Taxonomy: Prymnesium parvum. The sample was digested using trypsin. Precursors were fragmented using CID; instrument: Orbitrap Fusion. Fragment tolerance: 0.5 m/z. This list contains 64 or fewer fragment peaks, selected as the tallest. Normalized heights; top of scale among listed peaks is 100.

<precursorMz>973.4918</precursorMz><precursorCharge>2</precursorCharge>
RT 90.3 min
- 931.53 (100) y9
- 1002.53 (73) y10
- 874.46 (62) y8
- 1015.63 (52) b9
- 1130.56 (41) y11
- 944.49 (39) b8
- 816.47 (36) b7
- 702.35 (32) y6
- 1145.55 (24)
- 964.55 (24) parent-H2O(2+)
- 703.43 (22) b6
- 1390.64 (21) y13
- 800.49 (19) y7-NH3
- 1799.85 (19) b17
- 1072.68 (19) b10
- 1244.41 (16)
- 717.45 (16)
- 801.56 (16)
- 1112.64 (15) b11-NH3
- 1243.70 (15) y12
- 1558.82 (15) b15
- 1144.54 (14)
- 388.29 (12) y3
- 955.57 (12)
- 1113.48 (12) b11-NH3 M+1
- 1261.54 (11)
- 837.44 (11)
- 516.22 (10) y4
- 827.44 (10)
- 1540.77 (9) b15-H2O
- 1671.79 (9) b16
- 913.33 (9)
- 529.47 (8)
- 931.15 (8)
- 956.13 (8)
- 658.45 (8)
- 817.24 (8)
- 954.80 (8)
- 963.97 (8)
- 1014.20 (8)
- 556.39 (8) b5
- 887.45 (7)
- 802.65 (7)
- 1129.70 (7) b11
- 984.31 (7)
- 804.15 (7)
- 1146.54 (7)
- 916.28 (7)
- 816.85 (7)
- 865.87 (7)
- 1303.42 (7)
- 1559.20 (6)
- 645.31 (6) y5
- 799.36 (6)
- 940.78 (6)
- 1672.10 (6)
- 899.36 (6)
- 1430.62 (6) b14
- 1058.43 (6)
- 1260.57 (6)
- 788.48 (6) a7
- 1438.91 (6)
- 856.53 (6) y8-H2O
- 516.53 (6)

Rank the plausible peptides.
VVVEEFLQAGGDGEQLQK 99%

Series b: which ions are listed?
b5, b6, b7, b8, b9, b10, b11, b14, b15, b16 and b17.